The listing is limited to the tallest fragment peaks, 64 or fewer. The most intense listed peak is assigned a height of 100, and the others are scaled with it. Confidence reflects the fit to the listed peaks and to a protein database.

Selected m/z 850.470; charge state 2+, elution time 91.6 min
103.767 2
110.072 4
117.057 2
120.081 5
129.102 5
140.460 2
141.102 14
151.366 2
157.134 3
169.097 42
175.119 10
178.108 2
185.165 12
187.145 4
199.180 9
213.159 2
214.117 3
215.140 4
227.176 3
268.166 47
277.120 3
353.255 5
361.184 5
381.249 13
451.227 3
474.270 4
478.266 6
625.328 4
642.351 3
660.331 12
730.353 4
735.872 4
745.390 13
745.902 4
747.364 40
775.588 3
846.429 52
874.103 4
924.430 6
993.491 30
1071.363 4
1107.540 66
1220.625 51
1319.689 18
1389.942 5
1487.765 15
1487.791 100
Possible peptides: {"LVPAVLNFVSGELGER": 0.99}
Modified residues: none
Theoretical neutral mass: 1698.9305 Da
Share of listed intensity explained: 81%
Bonds covered: 11 of 15
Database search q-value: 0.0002
Protein match: Dynein axonemal heavy chain 7 (Dhc36C, A0A6H2EJG3)
Residues: 3380-3395
Neutral mass: 1698.925 Da
Annotation: Imm-F at 120.081, PA-CO internal at 141.102, PA internal at 169.097, y1 at 175.119, a2 at 185.165, b2 at 213.159, VPA internal at 268.166, a4 at 353.255, y3 at 361.184, b4 at 381.249, y4 at 474.270, y6 at 660.331, y7 at 747.364, y8 at 846.429, y9 at 993.491, y10 at 1107.540, y11 at 1220.625, y12 at 1319.689, y14 at 1487.791

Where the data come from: Sample from Drosophila melanogaster. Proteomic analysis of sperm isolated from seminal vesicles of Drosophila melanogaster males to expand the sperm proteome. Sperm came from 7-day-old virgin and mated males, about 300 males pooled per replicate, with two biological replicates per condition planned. Sample details: strain: w1118; material: sperm from seminal vesicles; time: 7 days old; medium: cornmeal medium. The peptides come from proteins digested with trypsin. Source instrument: Q Exactive.